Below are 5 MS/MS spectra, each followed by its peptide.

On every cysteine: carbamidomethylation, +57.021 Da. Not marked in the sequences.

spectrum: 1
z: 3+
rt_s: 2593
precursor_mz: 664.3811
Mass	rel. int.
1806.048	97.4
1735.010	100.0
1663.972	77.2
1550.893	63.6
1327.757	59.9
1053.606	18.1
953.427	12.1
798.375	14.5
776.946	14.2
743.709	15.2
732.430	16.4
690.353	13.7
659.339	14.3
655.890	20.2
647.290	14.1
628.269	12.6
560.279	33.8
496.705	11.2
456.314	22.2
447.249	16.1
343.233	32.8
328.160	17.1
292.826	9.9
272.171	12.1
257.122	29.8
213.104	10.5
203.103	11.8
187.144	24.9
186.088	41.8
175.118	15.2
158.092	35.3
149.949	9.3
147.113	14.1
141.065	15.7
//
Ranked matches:
* NAAALSQALRLEAPELPVK (prob. 90%)
Annotation: 147.113 -> y1; 343.233 -> y3; 456.314 -> y4; 732.430 -> y13^2+; 1550.893 -> y14; 1663.972 -> y15; 1735.010 -> y16; 1806.048 -> y17; 186.088 -> b2; 257.122 -> b3; 328.160 -> b4; 158.092 -> a2

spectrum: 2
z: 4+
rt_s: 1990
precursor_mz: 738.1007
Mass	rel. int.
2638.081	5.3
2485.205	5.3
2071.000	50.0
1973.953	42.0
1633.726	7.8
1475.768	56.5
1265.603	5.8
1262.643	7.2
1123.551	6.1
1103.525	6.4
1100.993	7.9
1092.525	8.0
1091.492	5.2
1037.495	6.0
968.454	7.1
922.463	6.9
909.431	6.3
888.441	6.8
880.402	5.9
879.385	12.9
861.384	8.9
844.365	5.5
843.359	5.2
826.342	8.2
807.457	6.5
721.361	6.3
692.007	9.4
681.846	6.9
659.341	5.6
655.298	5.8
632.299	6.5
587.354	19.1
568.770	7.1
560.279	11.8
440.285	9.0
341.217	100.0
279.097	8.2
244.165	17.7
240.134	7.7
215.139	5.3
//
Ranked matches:
* EKENGFSSPPQIKDEPEDDGYFVPPK (prob. 90%)
Annotation: 244.165 -> y2; 341.217 -> y3; 440.285 -> y4; 587.354 -> y5; 922.463 -> y8; 1037.495 -> y9; 632.299 -> y11^2+; 1973.953 -> y17; 2071.000 -> y18; 879.385 -> b8; 240.134 -> b2-H2O; 861.384 -> b8-H2O; 1091.492 -> b20-H2O^2+

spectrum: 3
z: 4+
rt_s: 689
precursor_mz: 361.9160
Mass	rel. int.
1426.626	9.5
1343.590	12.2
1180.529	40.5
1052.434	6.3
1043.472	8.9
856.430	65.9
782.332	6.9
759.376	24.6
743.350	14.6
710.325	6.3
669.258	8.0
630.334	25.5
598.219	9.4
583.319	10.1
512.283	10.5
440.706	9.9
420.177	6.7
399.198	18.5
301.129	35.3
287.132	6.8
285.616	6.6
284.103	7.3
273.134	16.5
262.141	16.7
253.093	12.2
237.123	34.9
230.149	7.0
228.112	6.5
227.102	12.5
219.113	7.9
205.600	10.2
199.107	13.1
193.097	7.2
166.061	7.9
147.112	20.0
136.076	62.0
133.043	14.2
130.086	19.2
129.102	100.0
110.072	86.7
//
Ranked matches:
* TYHYHCALHDK (prob. 99%)
Annotation: 147.112 -> y1; 262.141 -> y2; 399.198 -> y3; 512.283 -> y4; 583.319 -> y5; 743.350 -> y6; 440.706 -> y7^2+; 1043.472 -> y8; 1180.529 -> y9; 1343.590 -> y10; 129.102 -> y1-H2O; 130.086 -> y1-NH3; 237.123 -> a2; 253.093 -> int. HD; 273.134 -> int. YH-CO; 301.129 -> int. YH; 598.219 -> int. HYHC; 110.072 -> Imm-H; 133.043 -> Imm-C(cam); 136.076 -> Imm-Y

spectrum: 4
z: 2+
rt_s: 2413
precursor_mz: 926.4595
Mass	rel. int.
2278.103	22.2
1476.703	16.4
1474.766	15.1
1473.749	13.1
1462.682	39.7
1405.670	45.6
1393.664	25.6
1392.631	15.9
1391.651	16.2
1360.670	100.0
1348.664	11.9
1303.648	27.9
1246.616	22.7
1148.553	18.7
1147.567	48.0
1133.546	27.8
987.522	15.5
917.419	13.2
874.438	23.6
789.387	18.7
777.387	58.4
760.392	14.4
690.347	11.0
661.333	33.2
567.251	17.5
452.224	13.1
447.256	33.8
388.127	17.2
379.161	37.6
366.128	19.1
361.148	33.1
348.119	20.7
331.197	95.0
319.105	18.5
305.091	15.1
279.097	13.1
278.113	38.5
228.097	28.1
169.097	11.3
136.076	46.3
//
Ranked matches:
* YNTLGGVCLNVGCIPSK (prob. 99%)
Annotation: 331.197 -> y3; 661.333 -> y6; 760.392 -> y7; 874.438 -> y8; 987.522 -> y9; 1147.567 -> y10; 1246.616 -> y11; 1303.648 -> y12; 1360.670 -> y13; 1473.749 -> y14; 278.113 -> b2; 379.161 -> b3; 361.148 -> b3-H2O; 136.076 -> Imm-Y

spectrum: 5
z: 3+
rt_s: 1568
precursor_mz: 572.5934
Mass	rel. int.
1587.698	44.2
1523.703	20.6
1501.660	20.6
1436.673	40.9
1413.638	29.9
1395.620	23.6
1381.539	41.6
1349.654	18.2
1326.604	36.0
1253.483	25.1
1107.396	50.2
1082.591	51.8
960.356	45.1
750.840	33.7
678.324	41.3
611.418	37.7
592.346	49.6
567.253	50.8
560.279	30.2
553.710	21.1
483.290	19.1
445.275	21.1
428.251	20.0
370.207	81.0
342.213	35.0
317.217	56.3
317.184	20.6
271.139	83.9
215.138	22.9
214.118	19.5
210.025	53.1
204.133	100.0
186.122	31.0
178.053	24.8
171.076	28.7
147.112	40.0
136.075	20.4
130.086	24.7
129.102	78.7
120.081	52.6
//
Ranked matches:
* QSSSSRDDNM(+15.99)FQIGK (prob. 99%)
Annotation: 147.112 -> y1; 204.133 -> y2; 317.217 -> y3; 445.275 -> y4; 592.346 -> y5; 1326.604 -> y11; 1413.638 -> y12; 750.840 -> y13^2+; 1587.698 -> y14; 129.102 -> y1-H2O; 130.086 -> y1-NH3; 186.122 -> y2-H2O; 428.251 -> y4-NH3; 1395.620 -> y12-H2O; 1436.673 -> y13-CH4SO; 1523.703 -> y14-CH4SO; 960.356 -> b9-NH3; 1107.396 -> b10-NH3; 553.710 -> b10-H2O^2+; 1253.483 -> b11-H2O; 1381.539 -> b12-H2O; 120.081 -> Imm-F

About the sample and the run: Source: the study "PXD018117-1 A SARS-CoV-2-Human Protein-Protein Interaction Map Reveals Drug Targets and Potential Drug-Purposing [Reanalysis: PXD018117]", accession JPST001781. Affinity-purification mass spectrometry was used to map physical interactions between 26 SARS-CoV-2 proteins, used as baits, and human host proteins in cultured human cells, to find druggable host factors. Protease for the digest: trypsin. The instrument was Q Exactive Plus.